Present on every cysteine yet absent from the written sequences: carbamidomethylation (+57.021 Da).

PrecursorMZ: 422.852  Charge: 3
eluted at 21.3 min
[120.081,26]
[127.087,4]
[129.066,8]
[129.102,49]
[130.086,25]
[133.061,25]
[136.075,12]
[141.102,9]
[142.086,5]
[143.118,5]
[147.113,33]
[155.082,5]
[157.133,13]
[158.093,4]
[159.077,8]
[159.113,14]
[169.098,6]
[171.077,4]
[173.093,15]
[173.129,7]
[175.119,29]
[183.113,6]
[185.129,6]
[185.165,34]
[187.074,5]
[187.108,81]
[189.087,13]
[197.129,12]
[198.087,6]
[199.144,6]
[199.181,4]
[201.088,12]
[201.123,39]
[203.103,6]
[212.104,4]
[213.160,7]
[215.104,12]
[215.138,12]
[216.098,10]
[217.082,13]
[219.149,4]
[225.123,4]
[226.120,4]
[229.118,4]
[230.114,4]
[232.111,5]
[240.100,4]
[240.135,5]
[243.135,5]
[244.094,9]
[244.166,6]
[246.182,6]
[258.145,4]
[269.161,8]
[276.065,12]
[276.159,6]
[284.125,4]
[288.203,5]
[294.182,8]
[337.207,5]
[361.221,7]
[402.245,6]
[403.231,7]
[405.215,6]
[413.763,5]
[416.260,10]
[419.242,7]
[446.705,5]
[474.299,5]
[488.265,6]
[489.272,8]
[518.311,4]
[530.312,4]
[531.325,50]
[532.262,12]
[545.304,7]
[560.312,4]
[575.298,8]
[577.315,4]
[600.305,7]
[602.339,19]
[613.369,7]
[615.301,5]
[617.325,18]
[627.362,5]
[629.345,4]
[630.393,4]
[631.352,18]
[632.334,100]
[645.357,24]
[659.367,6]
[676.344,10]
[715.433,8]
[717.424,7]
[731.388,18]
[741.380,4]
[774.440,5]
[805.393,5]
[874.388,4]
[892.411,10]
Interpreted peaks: 147.113 -> y1 +K; 294.182 -> y2 +F; 488.265 -> y4 +GH; 575.298 -> y5 +S; 676.344 -> y6 +T; 805.393 -> y7 +E; 892.411 -> y8 +S; 446.705 -> y8²⁺; 276.065 -> b2 +DC; 129.102 -> y1-H2O; 130.086 -> y1-NH3; 874.388 -> y8-H2O; 120.081 -> imm F
Proposed sequence: DCVSETSGHFK - probable, 90%
Formula: C52H79N15O20S
Matched intensity: 17%
Cleavages seen: 8 of 10

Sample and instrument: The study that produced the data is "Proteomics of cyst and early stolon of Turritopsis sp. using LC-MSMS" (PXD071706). Sample conditions: organism: Turritopsis sp; material: cyst; treatment: mechanical injury. Peptides were produced with trypsin as the protease. MS instrument: LTQ Orbitrap | fragmentation: HCD.